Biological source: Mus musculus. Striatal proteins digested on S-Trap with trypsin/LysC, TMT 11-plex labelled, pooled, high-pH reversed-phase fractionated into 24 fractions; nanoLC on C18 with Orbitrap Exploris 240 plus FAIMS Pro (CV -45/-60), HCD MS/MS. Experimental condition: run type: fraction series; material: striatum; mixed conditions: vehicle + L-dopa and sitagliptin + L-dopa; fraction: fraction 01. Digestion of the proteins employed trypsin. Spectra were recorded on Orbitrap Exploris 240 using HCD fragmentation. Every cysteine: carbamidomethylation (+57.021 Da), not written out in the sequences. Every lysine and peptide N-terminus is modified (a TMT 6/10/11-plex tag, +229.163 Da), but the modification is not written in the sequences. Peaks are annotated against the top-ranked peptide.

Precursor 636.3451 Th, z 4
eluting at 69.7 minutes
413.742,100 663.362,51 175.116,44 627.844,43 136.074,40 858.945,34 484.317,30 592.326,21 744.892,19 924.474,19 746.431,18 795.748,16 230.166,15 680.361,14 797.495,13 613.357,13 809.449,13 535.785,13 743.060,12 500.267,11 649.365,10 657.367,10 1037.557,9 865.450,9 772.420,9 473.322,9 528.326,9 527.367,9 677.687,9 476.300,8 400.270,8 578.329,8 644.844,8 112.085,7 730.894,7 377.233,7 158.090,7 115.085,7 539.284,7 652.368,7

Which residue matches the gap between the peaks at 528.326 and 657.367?
Delta = 129.041; match: glutamate (E) (residue mass 129.043).

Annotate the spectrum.
175.12 is y1 +R, 484.32 is y4 +PVL, 613.36 is y5 +E, 413.74 is y7^2 +GR, 644.84 is y11^2, 680.36 is y12^2 +A, 772.42 is y14^2 +AL, 865.45 is y16^2 +GE, 400.27 is b2 +GL, 528.33 is b3 +Q, 657.37 is b4 +E, 500.27 is b7^2 +RGE, 535.79 is b8^2 +A, 592.33 is b9^2 +L, 627.84 is b10^2 +A, 663.36 is b11^2 +A, 744.89 is b12^2 +Y, 858.95 is b14^2 +LD, 158.09 is y1-NH3, 809.45 is y7-NH3, 924.47 is y8-NH3, 1037.56 is y9-NH3, 112.09 is imm. R-NH3, 136.07 is imm. Y, 230.17 is whole tag

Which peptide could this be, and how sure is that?
GLQERGEALAAYLDGREPVLR, probability 99%

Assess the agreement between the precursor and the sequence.
The calculated m/z equals 636.3539; accordingly, the error equals -13.9 ppm.

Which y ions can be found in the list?
y1, y4, y5, y7, y11, y12, y14 and y16.

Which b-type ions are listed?
b2, b3, b4, b7, b8, b9, b10, b11, b12 and b14.

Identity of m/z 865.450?
Identity of m/z 865.450: y16^2 - the last 16 residues (GEALAAYLDGREPVLR), charge 2+.